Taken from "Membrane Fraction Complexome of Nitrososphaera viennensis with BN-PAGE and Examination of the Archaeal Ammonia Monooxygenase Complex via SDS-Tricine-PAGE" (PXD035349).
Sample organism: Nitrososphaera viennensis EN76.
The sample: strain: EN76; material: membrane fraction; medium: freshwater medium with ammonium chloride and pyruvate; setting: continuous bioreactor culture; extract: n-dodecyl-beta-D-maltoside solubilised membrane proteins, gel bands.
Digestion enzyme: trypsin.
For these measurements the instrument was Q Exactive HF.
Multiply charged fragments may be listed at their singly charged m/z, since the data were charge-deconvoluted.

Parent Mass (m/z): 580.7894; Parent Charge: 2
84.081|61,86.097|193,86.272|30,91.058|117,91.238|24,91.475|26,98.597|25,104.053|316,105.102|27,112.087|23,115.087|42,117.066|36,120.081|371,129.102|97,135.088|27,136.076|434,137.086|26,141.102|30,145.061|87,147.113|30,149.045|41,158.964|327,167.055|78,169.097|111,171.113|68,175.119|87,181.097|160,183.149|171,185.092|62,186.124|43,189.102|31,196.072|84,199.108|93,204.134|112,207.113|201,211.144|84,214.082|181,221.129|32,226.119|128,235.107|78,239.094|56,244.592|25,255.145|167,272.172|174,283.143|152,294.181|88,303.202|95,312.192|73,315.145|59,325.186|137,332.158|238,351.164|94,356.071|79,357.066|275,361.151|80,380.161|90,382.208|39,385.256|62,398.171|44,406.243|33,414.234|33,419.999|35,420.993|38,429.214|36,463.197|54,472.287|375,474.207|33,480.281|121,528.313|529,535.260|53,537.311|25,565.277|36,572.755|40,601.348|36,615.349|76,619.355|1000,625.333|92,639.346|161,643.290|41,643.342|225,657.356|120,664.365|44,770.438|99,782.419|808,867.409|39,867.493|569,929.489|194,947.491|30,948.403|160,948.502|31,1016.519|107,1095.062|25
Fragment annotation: Imm-L/I 86.097 | Imm-R-NH3 112.087 | a2+ 117.066 | Imm-F 120.081 | Imm-Y 136.076 | b2+ 145.061 | y1+ 175.119 | b3-H2O+ 214.082 | y2-NH3+ 255.145 | y2+ 272.172 | b4-H2O+ 361.151 | int(SFY-H2O) 380.161 | y3+ 385.256 | int(SFY) 398.171 | y4+ 472.287 | y5-H2O+ 601.348 | y5+ 619.355 | y6+ 782.419 | y7+ 929.489 | y8+ 1016.519
Putative IDs:
* GSSFYFSLPR [almost certain, 99%]
Chemical formula: C55H77N13O15
Monoisotopic mass: 1159.5662 Da
Precursor error: -1.7 ppm
Backbone bonds with an ion: 8 of 9
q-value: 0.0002
Neutral mass: 1159.564 Da
Order not fixed by the main ion series: G1-S2